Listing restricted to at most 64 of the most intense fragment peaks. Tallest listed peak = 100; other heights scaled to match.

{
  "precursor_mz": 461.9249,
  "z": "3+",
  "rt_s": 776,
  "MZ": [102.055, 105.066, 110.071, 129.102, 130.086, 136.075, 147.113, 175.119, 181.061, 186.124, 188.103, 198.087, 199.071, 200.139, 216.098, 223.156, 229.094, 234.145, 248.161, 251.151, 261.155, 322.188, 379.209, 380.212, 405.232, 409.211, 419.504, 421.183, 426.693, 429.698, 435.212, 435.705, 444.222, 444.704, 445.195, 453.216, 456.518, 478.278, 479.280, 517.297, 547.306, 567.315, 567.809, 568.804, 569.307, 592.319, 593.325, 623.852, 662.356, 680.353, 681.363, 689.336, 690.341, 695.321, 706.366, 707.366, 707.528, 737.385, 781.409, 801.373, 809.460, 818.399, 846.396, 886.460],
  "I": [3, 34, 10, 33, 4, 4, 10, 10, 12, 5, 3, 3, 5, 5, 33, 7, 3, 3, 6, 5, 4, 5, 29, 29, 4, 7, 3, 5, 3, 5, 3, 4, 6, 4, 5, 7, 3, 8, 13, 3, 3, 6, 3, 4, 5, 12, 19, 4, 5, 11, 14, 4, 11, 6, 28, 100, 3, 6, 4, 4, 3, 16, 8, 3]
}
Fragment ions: 147.113 y1; 248.161 y2; 567.315 y10++; 623.852 y11++; 251.151 b2; 409.211 b4; 568.804 b10++; 129.102 y1-H2O; 130.086 y1-NH3; 479.280 y8-H2O++; 223.156 a2; 102.055 Imm-E; 110.071 Imm-H; 569.307 b10++ iso1
Assignment: HLSAVRTELETK [highly likely]
PTMs: none
Formula: C59H102N18O20
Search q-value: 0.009
Source protein: Uncharacterized protein (Celly_0510, F0RA16)
Protein's organism: Cellulophaga lytica
Likely also present: SQNNVGFR (2+, m/z 461.23): 175.119 y1; 216.098 b2; 322.188 y2; 379.209 y3; 478.278 y4; 592.319 y5; 706.366 y6

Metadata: The study's record names Cellulophaga lytica and Pseudosulfitobacter pseudonitzschiae. The sample: material: cells from agar colonies; medium: RMAR agar (1.2% agar). Digestion was done with trypsin. Mass spectrometer: Orbitrap Exploris 480. Fragmentation method: HCD.